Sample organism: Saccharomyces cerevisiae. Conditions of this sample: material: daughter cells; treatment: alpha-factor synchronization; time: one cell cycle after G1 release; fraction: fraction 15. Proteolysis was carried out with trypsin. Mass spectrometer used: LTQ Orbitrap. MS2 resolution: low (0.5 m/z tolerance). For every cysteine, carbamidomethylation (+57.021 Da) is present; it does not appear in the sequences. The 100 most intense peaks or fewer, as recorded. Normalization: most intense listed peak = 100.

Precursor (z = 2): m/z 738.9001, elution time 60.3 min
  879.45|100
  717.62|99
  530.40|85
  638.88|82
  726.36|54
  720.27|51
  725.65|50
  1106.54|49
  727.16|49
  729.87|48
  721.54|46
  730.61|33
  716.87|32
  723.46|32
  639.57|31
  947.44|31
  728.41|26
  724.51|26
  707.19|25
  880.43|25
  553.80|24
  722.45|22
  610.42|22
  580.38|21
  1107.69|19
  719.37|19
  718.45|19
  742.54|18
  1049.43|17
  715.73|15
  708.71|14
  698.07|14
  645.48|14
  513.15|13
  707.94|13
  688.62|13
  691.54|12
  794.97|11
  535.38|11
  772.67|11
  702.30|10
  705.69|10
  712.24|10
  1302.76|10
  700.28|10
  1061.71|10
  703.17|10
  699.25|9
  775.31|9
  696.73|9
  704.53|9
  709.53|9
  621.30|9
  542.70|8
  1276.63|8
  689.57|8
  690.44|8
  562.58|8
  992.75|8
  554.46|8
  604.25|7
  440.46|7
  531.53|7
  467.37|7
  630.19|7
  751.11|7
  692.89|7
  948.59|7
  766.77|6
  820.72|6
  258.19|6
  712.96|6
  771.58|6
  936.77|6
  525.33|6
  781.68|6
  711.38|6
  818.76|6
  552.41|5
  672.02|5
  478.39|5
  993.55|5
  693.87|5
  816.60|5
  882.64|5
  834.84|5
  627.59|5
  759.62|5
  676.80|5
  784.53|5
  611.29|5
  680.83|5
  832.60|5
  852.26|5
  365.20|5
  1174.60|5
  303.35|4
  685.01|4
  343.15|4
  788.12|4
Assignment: TVGIGGLHPDNIQR
ID confidence: near certain
Theoretical neutral mass: 1475.7845 Da
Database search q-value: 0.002
Protein's organism: Saccharomyces cerevisiae
Measured neutral mass: 1475.786 Da
Residues whose order the peaks leave open: G6-L7
What each peak is: 303.35 is y2 | 530.40 is y4 | 645.48 is y5 | 742.54 is y6 | 879.45 is y7 | 440.46 is y7(2+) | 1049.43 is y9 | 525.33 is y9(2+) | 1106.54 is y10 | 553.80 is y10(2+) | 610.42 is y11(2+) | 1276.63 is y12 | 638.88 is y12(2+) | 688.62 is y13(2+) | 258.19 is b3 | 832.60 is b9 | 947.44 is b10 | 1061.71 is b11 | 1174.60 is b12 | 1302.76 is b13 | 467.37 is b6-H2O | 580.38 is b7-H2O | 343.15 is a4 | 729.87 is parent-H2O(2+) | 531.53 is y4 13C | 880.43 is y7 13C | 948.59 is b10 13C | 1107.69 is y10 13C